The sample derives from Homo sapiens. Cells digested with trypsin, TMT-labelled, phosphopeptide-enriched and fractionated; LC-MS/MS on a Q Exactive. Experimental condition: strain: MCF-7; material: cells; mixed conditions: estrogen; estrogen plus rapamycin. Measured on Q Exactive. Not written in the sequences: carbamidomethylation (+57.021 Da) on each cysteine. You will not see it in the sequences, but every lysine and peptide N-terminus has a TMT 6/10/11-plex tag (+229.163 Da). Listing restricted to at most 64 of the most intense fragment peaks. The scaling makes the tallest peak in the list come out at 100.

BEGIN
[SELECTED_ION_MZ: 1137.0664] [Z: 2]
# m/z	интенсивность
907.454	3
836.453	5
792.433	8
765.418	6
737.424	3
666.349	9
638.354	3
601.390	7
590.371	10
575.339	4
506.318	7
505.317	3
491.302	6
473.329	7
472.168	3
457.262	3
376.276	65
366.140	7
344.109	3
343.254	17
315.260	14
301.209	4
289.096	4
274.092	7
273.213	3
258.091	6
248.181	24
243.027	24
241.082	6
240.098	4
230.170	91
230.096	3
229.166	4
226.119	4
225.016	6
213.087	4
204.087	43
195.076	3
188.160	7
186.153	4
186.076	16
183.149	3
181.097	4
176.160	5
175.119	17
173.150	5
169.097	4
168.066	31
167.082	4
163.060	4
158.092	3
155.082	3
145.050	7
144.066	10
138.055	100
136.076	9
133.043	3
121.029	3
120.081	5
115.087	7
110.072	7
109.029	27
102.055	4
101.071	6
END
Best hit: IYCVACQELDSDVDK, 0.99
Error: +2.7 ppm
Explained intensity: 37%
Cleavages seen: 10 of 14
Protein match: Protein ZNRD2 (ZNRD2, O60232)
Residues: 68-82
Precursor neutral mass: 2272.118 Da
Assignments:
| m/z | ion |
|---|---|
| 101.071 | imm. Q |
| 102.055 | imm. E |
| 133.043 | imm. C(cam) |
| 136.076 | imm. Y |
| 230.170 | tag ion |
| 315.260 | a1 |
| 343.254 | b1 |
| 376.276 | y1 |
| 491.302 | y2 |
| 506.318 | b2 |
| 590.371 | y3 |
| 638.354 | a3 |
| 666.349 | b3 |
| 737.424 | a4 |
| 765.418 | b4 |
| 792.433 | y5 |
| 836.453 | b5 |
| 907.454 | y6 |